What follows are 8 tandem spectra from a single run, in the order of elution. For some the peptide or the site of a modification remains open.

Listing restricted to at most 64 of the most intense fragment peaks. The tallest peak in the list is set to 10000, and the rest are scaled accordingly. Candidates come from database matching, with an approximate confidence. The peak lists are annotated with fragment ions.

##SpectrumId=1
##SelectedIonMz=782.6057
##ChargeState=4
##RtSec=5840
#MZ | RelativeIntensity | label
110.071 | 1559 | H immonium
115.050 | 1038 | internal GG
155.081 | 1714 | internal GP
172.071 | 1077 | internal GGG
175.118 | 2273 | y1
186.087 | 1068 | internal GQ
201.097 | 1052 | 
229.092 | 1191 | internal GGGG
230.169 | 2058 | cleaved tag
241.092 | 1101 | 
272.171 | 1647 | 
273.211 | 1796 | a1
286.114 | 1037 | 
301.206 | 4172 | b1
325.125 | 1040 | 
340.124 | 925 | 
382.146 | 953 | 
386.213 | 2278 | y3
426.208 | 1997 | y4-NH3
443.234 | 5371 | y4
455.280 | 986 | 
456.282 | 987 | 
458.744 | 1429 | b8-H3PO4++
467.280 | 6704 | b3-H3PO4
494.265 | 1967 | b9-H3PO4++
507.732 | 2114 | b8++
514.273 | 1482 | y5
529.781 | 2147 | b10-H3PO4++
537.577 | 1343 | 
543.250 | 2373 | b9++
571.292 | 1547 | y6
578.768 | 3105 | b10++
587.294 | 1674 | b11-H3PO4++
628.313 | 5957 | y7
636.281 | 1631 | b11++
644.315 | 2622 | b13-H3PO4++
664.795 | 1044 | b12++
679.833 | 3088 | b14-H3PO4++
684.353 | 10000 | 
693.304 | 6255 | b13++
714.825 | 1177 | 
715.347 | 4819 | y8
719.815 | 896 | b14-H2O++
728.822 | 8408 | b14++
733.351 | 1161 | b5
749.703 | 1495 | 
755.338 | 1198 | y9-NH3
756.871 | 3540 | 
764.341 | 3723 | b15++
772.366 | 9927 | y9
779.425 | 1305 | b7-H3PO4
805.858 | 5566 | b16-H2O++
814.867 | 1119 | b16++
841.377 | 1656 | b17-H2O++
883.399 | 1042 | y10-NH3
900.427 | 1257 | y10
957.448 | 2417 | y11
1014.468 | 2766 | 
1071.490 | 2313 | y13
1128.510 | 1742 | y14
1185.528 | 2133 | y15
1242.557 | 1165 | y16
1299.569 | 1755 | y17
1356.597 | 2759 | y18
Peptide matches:
  [TMT6plex]-APS[Phospho]PAGSHAAN[Deamidated]GGAATAAGGGGGGGGQGSGGAGPNR isolated at M+1 (0.90)
Explained intensity: 81%
Taxon: Chlamydomonas reinhardtii

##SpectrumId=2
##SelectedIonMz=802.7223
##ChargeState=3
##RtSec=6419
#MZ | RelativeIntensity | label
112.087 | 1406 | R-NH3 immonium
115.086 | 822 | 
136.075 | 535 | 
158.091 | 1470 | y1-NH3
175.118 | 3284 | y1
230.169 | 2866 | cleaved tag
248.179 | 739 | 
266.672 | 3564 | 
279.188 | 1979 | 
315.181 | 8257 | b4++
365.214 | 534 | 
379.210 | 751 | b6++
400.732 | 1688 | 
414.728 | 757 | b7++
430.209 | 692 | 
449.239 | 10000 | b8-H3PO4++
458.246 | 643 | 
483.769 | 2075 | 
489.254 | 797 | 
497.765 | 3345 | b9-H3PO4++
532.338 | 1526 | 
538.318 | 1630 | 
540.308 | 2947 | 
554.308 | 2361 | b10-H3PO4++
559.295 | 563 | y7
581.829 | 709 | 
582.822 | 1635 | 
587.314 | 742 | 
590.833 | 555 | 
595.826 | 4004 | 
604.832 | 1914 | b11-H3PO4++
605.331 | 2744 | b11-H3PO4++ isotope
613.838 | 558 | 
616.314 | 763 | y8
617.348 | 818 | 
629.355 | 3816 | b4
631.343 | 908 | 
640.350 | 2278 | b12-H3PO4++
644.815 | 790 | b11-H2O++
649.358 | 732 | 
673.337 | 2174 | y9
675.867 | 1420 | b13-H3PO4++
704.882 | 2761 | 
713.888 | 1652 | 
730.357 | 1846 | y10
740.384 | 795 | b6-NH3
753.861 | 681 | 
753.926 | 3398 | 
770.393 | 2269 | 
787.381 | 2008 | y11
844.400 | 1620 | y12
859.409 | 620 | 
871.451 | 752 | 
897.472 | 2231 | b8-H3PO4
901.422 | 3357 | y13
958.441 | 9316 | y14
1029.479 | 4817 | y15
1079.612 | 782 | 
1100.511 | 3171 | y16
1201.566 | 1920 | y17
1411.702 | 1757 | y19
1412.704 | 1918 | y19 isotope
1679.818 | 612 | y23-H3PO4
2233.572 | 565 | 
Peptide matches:
  [TMT6plex]-GARN[Deamidated]GAAS[Phospho]PLTAAGGGGGGGGGAAGAR (0.90)
Error: +2.1 ppm
Explained intensity: 66%
Taxon: Chlamydomonas reinhardtii

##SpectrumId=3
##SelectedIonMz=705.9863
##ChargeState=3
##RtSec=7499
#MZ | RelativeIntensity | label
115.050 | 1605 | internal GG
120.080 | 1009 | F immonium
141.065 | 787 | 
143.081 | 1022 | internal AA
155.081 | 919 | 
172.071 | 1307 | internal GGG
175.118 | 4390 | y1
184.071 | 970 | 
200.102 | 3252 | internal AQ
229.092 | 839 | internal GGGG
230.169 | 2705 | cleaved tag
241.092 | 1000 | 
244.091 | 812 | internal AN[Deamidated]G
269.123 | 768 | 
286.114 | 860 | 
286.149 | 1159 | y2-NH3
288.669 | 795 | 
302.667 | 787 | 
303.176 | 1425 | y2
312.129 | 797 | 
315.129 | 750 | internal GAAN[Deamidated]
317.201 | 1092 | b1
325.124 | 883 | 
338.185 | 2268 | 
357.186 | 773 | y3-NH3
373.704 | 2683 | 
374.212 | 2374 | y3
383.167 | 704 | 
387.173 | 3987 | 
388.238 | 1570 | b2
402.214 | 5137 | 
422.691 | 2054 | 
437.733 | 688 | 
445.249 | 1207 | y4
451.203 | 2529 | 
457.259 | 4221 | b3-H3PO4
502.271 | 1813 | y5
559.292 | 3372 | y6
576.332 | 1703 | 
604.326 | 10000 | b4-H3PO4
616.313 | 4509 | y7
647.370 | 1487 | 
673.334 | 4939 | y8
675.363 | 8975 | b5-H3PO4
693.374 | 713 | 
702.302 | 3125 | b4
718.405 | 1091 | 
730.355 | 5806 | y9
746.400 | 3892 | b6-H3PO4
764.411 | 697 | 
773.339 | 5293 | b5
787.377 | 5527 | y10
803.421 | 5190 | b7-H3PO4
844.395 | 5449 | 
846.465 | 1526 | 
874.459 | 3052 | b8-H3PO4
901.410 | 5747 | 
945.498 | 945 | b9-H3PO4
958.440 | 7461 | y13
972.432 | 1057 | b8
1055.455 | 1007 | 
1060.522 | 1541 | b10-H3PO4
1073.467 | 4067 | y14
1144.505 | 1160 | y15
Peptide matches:
  [TMT6plex]-SAS[Phospho]FAAGAAN[Deamidated]GGGGGGGGGAAQR (0.90)
Error: +1.8 ppm
Explained intensity: 70%
Taxon: Chlamydomonas reinhardtii

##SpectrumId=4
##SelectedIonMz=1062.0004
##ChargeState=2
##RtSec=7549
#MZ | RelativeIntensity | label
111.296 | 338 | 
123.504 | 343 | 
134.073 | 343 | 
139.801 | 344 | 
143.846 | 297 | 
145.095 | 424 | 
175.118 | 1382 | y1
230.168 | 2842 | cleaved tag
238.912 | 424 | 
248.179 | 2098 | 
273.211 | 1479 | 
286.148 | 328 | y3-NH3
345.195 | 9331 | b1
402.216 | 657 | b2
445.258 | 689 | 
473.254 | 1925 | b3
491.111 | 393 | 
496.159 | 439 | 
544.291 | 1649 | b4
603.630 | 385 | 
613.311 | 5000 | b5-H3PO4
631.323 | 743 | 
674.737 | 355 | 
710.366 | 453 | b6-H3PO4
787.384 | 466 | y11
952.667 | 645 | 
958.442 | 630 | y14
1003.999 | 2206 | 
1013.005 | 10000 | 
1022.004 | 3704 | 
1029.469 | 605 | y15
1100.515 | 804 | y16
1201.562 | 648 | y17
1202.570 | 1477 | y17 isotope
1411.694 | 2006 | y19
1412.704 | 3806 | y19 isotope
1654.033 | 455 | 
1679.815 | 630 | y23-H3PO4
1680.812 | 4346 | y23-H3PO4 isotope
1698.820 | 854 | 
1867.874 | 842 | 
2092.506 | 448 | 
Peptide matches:
  [TMT6plex]-N[Deamidated]GAAS[Phospho]PLTAAGGGGGGGGGAAGAR isolated at M+1 (0.90)
Explained intensity: 58%
Taxon: Chlamydomonas reinhardtii

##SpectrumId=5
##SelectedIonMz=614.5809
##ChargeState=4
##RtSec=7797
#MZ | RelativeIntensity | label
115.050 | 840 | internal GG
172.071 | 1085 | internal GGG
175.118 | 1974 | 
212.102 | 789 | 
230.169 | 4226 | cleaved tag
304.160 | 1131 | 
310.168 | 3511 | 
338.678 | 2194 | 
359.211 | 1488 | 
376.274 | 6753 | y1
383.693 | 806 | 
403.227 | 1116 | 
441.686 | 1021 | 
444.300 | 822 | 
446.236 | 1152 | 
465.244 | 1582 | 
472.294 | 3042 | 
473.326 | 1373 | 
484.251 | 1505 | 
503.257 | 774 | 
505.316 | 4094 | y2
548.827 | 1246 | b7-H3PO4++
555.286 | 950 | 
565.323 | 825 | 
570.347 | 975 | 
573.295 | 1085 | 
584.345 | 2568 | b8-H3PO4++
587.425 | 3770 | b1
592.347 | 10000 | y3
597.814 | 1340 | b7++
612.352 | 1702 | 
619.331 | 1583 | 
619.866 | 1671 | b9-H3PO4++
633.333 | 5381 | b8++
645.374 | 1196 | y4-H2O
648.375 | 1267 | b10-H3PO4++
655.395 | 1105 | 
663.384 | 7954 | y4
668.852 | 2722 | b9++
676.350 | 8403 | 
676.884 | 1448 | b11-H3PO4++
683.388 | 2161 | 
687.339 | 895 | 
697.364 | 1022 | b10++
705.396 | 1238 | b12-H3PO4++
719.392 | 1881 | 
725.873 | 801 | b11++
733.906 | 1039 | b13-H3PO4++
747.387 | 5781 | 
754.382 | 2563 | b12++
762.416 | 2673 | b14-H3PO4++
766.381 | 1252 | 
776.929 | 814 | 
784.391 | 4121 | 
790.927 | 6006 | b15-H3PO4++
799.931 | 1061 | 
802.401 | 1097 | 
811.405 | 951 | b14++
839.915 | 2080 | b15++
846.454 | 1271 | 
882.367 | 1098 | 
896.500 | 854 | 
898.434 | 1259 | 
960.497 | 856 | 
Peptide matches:
  [TMT6plex]-K[TMT6plex]PS[Phospho]QTGGAAGGGGGGLASEK[TMT6plex] isolated at M+1 (0.50)
  [TMT6plex]-K[TMT6plex]PSQT[Phospho]GGAAGGGGGGLASEK[TMT6plex] isolated at M+1 (0.50)
Taxon: Chlamydomonas reinhardtii

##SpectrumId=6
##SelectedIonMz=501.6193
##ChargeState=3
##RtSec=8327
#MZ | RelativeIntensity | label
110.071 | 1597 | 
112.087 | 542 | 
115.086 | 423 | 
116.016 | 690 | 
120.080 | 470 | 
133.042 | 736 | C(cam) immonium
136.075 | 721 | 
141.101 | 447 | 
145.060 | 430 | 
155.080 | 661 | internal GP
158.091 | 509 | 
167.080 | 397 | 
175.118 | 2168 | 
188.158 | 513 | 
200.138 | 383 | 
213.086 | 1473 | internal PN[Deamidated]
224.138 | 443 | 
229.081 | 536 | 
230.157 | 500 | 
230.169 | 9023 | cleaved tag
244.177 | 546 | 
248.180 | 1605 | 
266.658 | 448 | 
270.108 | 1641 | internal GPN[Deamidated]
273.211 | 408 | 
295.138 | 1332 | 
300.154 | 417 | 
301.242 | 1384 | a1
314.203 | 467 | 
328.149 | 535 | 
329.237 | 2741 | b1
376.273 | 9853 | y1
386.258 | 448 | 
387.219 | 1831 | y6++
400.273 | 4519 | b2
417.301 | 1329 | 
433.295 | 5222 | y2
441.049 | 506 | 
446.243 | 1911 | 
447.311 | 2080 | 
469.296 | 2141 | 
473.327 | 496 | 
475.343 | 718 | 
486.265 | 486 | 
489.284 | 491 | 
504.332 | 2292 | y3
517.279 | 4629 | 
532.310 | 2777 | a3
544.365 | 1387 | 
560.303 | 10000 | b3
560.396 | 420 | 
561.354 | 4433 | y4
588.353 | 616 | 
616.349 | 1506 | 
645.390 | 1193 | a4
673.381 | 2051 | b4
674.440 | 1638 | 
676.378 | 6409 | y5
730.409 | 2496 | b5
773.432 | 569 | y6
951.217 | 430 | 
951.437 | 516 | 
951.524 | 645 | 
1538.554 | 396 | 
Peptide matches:
  [TMT6plex]-VAC[Carbamidomethyl]IGPN[Deamidated]GAGK[TMT6plex] (0.90)
Error: +2.1 ppm
Explained intensity: 64%
Taxon: Chlamydomonas reinhardtii

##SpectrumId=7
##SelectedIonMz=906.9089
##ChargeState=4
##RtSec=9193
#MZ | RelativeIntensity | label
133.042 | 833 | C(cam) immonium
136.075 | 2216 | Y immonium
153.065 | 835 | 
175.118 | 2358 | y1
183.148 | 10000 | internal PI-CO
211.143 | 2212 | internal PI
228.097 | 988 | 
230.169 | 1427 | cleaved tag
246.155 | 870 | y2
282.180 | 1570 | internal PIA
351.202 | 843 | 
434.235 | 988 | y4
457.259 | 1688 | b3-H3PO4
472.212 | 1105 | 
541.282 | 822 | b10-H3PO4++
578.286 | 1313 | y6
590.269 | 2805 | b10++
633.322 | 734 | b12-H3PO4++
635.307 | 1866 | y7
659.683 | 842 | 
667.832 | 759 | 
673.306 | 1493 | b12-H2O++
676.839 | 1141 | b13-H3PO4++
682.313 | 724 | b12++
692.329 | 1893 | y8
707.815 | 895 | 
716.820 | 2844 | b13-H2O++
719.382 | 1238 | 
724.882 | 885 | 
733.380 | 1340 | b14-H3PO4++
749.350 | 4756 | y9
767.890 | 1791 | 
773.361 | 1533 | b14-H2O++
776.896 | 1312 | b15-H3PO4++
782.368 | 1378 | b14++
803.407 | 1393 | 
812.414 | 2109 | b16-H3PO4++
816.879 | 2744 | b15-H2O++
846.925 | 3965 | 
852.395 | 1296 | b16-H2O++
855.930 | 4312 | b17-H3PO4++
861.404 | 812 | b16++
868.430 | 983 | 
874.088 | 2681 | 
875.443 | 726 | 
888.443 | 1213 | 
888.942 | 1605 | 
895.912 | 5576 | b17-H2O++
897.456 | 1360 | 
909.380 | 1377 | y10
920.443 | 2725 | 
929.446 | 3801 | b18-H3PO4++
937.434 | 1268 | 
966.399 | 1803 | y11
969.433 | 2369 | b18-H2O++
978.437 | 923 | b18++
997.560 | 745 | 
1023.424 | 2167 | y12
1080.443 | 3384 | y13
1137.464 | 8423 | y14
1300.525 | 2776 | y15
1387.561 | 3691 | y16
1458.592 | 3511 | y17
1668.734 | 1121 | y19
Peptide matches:
  [TMT6plex]-S[Phospho]ASGREAGPGPSSLSASM[Oxidation]PIASYGGGGC[Carbamidomethyl]GGGGSSTAR isolated at M+1 (0.75)
  [TMT6plex]-SAS[Phospho]GREAGPGPSSLSASM[Oxidation]PIASYGGGGC[Carbamidomethyl]GGGGSSTAR isolated at M+1 (0.25)
Taxon: Chlamydomonas reinhardtii

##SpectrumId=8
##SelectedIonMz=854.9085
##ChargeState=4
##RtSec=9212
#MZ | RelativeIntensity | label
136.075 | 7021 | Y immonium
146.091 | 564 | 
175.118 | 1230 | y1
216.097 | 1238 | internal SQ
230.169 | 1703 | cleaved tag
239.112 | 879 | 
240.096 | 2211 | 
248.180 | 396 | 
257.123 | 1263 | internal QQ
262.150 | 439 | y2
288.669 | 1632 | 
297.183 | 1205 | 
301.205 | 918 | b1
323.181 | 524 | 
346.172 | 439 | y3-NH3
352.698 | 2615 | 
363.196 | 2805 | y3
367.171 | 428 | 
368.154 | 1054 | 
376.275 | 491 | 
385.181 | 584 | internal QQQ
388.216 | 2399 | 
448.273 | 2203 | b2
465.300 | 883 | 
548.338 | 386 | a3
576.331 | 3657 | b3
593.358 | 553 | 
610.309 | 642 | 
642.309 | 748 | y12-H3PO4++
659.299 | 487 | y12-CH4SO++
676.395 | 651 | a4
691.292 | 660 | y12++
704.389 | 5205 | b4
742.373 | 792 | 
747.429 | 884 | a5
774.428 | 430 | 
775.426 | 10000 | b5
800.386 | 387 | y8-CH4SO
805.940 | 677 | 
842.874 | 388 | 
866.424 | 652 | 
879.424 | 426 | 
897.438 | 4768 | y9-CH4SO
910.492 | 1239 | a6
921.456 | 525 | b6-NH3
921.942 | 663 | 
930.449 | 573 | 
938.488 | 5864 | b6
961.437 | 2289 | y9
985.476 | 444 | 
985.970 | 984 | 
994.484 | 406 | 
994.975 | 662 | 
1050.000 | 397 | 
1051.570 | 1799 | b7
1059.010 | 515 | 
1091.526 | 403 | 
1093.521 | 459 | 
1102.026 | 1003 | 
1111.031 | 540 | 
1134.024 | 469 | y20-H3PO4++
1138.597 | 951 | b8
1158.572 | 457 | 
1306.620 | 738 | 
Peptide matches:
  [TMT6plex]-AFQQAYLSQQQQQQQPRS[Phospho]PPAAM[Oxidation]DTSR isolated at M+1 (0.98)
Explained intensity: 68%
Taxon: Chlamydomonas reinhardtii

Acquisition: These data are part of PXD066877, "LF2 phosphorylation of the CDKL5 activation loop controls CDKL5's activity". organism=Chlamydomonas reinhardtii. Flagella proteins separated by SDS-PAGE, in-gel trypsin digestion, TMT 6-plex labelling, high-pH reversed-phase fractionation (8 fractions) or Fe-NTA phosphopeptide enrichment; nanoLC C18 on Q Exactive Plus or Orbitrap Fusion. Conditions of this sample: method: TMT 6-plex, Q Exactive Plus. The peptides come from proteins digested with trypsin. Fragmentation type: HCD.